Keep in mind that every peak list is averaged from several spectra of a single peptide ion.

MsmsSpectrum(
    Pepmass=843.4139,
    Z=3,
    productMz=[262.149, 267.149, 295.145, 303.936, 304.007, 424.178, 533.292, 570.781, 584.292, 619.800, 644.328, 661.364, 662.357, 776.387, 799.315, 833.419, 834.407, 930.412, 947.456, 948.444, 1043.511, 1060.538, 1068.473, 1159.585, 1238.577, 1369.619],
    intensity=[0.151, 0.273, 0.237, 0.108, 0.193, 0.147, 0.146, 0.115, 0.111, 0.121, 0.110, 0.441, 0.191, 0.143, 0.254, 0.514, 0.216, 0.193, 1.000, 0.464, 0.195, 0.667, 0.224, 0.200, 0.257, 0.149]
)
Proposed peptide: FFEVMKGDNVAMVINGDQGTISR
Match confidence: low
Could also be: FFEVMKGNN[Deamidated]VAMVINGDQGTISR - very low; FFEVMKGN[Deamidated]NVAMVINGDQGTISR - very low
Interpreted peaks for the first candidate: {"y2": 262.15, "y5": 533.29, "y5²⁺": 267.15, "y6": 661.36, "y7": 776.39, "y8": 833.42, "y9": 947.46, "y10": 1060.54, "y11": 1159.59, "b2": 295.15, "b3": 424.18, "b9": 1068.47, "b10²⁺": 584.29, "b11": 1238.58, "b11²⁺": 619.80, "b12": 1369.62, "y6-NH3": 644.33, "y9-NH3": 930.41, "y10-NH3": 1043.51, "y6+i": 662.36, "y9+i": 948.44}

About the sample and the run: The sample derives from Escherichia coli. The fragments were produced by HCD.